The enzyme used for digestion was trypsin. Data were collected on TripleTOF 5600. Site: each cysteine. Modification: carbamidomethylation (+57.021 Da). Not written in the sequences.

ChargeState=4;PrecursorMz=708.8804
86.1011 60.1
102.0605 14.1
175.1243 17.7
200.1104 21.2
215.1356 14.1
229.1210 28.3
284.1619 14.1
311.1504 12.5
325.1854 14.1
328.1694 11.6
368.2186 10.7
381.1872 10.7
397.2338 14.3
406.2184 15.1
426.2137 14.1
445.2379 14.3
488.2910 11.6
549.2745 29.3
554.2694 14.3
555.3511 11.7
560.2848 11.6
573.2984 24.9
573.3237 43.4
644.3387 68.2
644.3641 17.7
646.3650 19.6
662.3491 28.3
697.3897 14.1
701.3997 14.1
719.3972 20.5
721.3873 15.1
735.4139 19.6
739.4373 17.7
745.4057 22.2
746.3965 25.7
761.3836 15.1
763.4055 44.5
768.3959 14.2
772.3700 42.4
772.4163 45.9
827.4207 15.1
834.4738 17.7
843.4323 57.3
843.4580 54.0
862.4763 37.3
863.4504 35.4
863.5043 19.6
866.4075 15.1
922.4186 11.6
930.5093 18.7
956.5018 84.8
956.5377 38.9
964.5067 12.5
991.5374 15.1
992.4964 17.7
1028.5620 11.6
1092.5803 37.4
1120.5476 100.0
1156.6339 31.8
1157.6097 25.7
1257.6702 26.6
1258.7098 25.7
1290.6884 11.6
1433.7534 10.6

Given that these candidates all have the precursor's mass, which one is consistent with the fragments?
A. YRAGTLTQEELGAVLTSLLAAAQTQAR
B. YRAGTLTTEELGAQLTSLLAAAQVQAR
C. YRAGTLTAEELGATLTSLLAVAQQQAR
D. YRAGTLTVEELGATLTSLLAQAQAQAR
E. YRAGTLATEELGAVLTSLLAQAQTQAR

Candidate D.

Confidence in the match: secure
Identified fragments: b5 at 549.2745, y5 at 573.2984, y6 at 644.3387, b6-H2O at 644.3641, b6 at 662.3491, a7 at 735.4139, b7-H2O at 745.4057, b7-NH3 at 746.3965, b7 at 763.4055, y7 at 772.4163, a8 at 834.4738, y8 at 843.4323, b8 at 862.4763, b18-NH3^2 at 930.5093, y9 at 956.5377, b9 at 991.5374, b10 at 1120.5476, y11 at 1156.6339, y12 at 1257.6702, b12 at 1290.6884